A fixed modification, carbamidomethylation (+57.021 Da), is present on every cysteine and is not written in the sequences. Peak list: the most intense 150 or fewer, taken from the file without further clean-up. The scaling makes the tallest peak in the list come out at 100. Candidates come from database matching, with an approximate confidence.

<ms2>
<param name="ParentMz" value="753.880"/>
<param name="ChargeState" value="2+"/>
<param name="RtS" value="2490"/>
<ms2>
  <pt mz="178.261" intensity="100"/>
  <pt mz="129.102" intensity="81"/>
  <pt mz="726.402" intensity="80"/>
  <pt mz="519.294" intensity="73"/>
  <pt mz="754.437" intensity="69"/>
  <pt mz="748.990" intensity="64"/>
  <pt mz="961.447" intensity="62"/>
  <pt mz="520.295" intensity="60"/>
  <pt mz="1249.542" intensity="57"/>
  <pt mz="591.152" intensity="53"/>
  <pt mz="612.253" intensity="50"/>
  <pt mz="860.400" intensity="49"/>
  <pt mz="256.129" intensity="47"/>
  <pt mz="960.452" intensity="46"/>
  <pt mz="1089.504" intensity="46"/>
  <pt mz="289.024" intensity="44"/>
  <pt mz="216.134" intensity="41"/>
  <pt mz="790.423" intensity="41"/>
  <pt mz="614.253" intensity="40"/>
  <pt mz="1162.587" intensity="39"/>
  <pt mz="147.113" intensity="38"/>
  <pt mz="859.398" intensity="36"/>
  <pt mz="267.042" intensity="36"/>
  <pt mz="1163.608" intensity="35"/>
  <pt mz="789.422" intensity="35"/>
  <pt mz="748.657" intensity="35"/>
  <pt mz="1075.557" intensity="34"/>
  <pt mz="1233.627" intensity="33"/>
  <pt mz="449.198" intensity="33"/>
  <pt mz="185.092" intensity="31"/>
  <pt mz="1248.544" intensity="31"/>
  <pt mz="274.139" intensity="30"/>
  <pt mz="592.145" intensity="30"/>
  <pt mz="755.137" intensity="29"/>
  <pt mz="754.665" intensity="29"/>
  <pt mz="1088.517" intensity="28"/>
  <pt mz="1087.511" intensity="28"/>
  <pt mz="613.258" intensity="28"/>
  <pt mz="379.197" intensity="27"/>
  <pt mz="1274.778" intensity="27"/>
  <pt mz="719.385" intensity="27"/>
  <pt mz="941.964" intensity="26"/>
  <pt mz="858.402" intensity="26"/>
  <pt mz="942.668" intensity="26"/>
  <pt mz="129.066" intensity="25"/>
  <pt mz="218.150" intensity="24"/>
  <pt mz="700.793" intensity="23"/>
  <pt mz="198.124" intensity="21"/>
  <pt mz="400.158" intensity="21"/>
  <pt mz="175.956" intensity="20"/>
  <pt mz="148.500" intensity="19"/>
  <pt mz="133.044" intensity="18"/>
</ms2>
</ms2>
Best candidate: TTAASGDLAQ[+0.9840]APGAFK (0.85)
Modified residues: deamidation on Q10; Monoisotopic mass: 1505.7362 Da; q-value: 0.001; Source protein: Microtubule-associated protein 2 (Map2, P20357); Position in protein: 1511-1526; Species: Mus musculus; Precursor neutral mass: 1505.745 Da; Stretches of unproven order: T1-A3, G6-L8, Q10-A11, P12-F15
Ion assignments: y1-H2O (129.102), y1 (147.113), b2-H2O (185.092), b3-H2O (256.129), b3 (274.139), y5 (519.294), y7 (719.385), y8 (790.423), y11 (1075.557), y12 (1162.587), y13 (1233.627)

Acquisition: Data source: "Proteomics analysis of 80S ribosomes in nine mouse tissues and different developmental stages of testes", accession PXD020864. Sample origin: Mus musculus. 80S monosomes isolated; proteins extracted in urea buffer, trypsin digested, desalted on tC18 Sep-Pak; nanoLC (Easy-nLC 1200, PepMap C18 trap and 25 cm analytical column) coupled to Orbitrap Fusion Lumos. Experimental condition: material: brain; time: adult; extract: 80S ribosome (monosome) proteins. Protein digestion was performed with trypsin. Acquired on Orbitrap Fusion Lumos with HCD.